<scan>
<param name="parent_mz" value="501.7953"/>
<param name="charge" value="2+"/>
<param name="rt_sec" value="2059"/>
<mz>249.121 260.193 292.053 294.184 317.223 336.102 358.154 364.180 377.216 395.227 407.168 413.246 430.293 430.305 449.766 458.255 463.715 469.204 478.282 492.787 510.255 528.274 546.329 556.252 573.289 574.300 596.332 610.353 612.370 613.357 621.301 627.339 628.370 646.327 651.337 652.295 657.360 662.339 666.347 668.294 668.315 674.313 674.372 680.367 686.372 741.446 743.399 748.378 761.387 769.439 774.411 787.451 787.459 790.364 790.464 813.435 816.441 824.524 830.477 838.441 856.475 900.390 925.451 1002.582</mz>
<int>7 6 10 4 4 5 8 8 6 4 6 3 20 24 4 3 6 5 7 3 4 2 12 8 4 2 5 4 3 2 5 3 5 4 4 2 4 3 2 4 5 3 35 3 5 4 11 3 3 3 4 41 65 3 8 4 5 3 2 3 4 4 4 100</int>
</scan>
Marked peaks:
  260.193 y2
  317.223 y3
  430.305 y4
  449.766 y8-NH3++
  458.255 b4
  492.787 precursor-H2O++
  556.252 b5-NH3
  573.289 b5
  674.372 y6
  686.372 b6
  743.399 b7
  769.439 y7-H2O
  787.459 y7
  856.475 b8
  1002.582 precursor
Leading candidate: SKLEDLGLK, 99%
Formula: C44H79N11O15
Calculated mass: 1001.5757 Da
Error: +0.3 ppm
Intensity explained: 51%
Backbone bonds with an ion: 7 of 8
Source protein: GTP pyrophosphokinase (SAMN05444388_10639, A0A1M5PTW2)
Protein's organism: Flavobacterium johnsoniae
Order not fixed by the main ion series: S1-K2

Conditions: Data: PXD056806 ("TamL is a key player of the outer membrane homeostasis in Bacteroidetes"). The analysed material came from Flavobacterium johnsoniae. Sample conditions: medium: CYE medium. The enzyme used for digestion was trypsin. Recorded on timsTOF Pro.